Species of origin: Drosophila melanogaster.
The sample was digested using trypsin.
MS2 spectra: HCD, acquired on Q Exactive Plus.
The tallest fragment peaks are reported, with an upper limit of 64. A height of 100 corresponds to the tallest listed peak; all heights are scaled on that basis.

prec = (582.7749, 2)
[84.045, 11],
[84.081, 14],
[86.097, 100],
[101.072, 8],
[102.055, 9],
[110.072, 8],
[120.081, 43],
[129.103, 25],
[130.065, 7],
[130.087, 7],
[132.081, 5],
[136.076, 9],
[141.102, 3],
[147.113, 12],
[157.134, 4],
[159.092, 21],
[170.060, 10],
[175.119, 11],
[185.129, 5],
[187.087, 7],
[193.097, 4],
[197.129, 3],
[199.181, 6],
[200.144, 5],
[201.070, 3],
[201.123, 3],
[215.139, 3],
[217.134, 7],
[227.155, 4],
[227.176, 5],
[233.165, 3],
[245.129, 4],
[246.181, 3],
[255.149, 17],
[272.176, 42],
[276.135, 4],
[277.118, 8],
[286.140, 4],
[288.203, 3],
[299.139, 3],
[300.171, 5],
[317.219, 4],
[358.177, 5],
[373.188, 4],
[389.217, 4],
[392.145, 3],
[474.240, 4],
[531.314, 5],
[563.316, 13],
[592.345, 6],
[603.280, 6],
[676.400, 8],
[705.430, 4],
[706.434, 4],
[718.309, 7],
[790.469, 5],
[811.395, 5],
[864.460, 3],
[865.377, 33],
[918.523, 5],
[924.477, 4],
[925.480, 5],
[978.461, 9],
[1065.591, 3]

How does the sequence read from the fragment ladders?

Charge 2+ and m/z 582.7749 put the neutral mass of the precursor at 1163.535 Da.

In the y series, reading runs from the C-terminus and begins at water plus a proton (19.018):
y1 147.113: +128.095 = K
y2 246.181: +99.068 = V
y3 474.240: +228.059 = C(+125.05)
y4 603.280: +129.040 = E
y5 718.309: +115.029 = D
y6 865.377: +147.068 = F
y7 978.461: +113.084 = L/I
Going from the last y ion to the whole peptide (MH+): 186.08 = W

For the matched peptide, WIFDEC(nem)VK, the calculated mass is 1163.532 Da. These steps cannot tell L from I.

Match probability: 0.99
What each peak is:
m/z 86.097: L/I immonium
m/z 120.081: F immonium
m/z 272.176: a2
m/z 865.377: y6
m/z 129.103: y1-H2O
m/z 159.092: W immonium
m/z 84.081: K-NH3 immonium
m/z 147.113: y1
m/z 84.045: E-H2O immonium
m/z 978.461: y7
m/z 102.055: E immonium
m/z 130.087: y1-NH3
m/z 718.309: y5
m/z 603.280: y4
m/z 300.171: b2
m/z 474.240: y3
m/z 246.181: y2
m/z 392.145: internal FDE